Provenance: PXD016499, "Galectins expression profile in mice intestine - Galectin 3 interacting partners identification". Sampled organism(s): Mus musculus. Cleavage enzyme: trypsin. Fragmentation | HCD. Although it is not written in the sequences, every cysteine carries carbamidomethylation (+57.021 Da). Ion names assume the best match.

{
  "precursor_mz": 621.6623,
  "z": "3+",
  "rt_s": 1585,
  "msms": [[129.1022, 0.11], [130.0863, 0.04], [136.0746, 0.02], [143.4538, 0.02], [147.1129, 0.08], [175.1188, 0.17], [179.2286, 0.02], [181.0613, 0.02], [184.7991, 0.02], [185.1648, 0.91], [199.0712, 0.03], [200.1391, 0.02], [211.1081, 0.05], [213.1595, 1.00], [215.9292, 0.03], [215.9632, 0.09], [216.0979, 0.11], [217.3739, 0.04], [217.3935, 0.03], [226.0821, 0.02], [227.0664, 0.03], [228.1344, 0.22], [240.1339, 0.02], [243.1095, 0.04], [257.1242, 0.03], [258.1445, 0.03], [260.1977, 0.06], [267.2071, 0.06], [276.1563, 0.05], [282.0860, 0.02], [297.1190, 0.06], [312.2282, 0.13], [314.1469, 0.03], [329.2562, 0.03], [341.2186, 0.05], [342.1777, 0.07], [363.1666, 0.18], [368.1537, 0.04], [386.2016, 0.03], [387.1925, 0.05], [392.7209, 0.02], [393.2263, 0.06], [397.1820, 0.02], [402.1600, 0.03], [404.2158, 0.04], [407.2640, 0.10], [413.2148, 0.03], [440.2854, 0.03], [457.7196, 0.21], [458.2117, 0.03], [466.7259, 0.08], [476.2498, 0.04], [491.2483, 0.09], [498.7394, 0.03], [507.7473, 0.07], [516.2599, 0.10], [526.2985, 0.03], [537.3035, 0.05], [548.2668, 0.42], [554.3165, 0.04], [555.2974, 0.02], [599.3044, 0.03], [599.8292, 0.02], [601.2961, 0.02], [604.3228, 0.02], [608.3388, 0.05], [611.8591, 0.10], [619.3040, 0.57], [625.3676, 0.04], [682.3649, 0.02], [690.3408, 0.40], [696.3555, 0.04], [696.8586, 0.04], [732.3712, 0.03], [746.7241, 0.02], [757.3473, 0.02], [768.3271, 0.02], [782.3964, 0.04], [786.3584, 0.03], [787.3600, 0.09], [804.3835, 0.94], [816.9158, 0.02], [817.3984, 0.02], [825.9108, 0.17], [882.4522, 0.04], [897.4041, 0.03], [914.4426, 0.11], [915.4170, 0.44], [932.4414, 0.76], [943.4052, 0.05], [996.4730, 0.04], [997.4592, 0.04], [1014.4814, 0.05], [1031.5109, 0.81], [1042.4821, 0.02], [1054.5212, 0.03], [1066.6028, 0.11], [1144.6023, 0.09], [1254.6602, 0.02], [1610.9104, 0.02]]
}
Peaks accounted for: 175.12 y1 | 682.36 y5 | 1054.52 y8 | 1254.66 y10 | 782.40 y13^2 | 825.91 y14^2 | 882.45 y15^2 | 213.16 b2 | 696.36 b7 | 619.30 y10-17^2 | 816.92 y14-18^2 | 817.40 y14-17^2 | 185.16 a2 | 397.18 int STAH
Potential peptides:
  VISTAHSLEDKQHLER	confident
Modified residues: none | Monoisotopic mass: 1861.9646 Da | Precursor mass error: +0.2 ppm | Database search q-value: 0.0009 | Protein: Quinone oxidoreductase-like protein 1 (Cryzl1, Q921W4) | Location: 172-187 | Taxon: Mus musculus | Measured neutral mass: 1861.965 Da
Looks chimeric with: VLVQNAAGSQEK/2 at m/z 622.34, with 147.11 y1 | 276.16 y2 | 312.23 b3 | 404.22 y3 | 440.29 b4 | 491.25 y4 | 548.27 y5 | 625.37 b6 | 690.34 y7 | 804.38 y8 | 932.44 y9 | 1031.51 y10